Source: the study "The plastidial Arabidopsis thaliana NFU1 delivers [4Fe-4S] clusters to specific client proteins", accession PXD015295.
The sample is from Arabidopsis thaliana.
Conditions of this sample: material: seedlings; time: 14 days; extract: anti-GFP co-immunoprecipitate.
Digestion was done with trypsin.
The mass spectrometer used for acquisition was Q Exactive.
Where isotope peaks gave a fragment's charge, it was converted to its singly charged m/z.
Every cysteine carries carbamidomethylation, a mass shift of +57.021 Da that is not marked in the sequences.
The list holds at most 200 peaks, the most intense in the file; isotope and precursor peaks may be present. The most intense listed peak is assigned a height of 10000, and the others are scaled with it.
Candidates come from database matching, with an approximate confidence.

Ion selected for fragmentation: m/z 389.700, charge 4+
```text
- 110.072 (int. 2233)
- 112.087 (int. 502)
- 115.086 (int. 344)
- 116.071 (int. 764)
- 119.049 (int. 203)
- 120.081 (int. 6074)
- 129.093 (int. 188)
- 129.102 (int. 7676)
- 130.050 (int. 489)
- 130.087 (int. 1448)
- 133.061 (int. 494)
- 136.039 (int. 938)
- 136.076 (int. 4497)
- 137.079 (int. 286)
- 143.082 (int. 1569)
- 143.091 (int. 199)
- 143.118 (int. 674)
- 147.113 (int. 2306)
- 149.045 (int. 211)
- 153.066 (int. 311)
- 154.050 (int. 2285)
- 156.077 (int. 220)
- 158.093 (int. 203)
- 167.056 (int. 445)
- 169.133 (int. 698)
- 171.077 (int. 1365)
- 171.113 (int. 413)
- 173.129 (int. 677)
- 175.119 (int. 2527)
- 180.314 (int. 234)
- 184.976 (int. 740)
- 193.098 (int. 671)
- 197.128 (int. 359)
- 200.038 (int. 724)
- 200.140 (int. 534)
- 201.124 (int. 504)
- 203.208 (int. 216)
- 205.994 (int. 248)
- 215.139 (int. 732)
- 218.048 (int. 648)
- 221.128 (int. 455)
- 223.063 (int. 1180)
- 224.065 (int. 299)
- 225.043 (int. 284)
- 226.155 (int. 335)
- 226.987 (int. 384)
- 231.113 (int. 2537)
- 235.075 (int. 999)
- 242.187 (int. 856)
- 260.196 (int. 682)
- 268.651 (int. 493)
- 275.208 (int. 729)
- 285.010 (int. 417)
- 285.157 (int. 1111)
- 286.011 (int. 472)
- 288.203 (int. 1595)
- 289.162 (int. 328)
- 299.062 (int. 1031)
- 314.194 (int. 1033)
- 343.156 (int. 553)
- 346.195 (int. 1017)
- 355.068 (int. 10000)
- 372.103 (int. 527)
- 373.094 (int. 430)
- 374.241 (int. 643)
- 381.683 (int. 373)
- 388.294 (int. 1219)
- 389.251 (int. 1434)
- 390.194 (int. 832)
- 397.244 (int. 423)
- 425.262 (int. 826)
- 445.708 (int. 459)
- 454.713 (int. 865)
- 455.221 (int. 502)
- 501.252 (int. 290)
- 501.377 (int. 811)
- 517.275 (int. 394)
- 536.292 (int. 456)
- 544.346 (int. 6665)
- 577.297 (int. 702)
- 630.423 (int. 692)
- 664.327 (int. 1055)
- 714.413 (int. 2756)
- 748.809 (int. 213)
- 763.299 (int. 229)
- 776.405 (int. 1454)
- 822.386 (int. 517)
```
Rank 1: SM[Oxidation]REEGGYEIIKK
Assignment confidence: 0.90
Not ruled out: -
Formula: C66H110N18O23S
Theoretical neutral mass: 1554.7712 Da
Bonds covered: 7 of 12
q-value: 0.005
Precursor neutral mass: 1554.771 Da
Residues the ladder does not order: S1-M2, R3-E4, E5-G7
Ion assignments:
y1+ +K	147.113
y2+ +K	275.208
y4+ +II	501.377
y5+ +E	630.423
y6++ +Y	397.244
y9+++ +EGG	346.195
b2+ +SM[Oxidation]	235.075
b7+	763.299
y1-H2O+	129.102
y1-NH3+	130.087
b2-CH4SO+	171.077
immonium R-NH3	112.087
immonium Y	136.076
immonium Y isotope	137.079